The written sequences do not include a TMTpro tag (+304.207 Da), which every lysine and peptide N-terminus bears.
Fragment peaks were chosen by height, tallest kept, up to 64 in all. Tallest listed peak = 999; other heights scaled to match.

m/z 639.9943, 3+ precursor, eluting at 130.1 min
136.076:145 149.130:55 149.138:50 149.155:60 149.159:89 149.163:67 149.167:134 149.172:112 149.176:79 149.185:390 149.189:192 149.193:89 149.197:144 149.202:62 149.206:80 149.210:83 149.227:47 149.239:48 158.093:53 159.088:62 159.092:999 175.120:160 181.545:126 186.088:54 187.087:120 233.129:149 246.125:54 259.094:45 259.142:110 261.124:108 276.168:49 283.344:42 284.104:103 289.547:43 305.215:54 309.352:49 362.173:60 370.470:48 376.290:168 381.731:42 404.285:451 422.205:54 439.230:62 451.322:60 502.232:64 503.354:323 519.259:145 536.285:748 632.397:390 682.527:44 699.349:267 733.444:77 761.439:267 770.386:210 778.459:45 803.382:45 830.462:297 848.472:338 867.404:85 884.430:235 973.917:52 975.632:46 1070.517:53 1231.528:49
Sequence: VVEESWNAYPYTR
Probability correct: 0.99
Chemical formula: C82[13C]7H129N19[15N]2O26 | Calculated monoisotopic mass: 1916.9593 Da | Share of listed intensity explained: 68% | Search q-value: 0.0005
Fragment assignments: y1 at 175.120; y2 at 276.168; y3 at 439.230; y4 at 536.285; y5 at 699.349; y6 at 770.386; y7 at 884.430; y8 at 1070.517; b1 at 404.285; b2 at 503.354; b3 at 632.397; b4 at 761.439; b5 at 848.472; y1-NH3 at 158.093; y2-NH3 at 259.142; y3-NH3 at 422.205; y4-NH3 at 519.259; y7-NH3 at 867.404; b5-H2O at 830.462; a1 at 376.290; a4 at 733.444; NA internal at 186.088; YP-CO internal at 233.129; EE internal at 259.094; YP internal at 261.124; PYT internal at 362.173; Y immonium at 136.076; W immonium at 159.092; whole tag at 305.215

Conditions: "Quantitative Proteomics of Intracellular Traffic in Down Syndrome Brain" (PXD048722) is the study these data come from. The sample was prepared from Mus musculus. The sample: strain: Ts65Dn x B6C3F1 offspring; material: cerebral cortex synaptic fraction; extract: Triton-insoluble synaptic fraction. Cleaved with trypsin. The measurements were made on Orbitrap Fusion.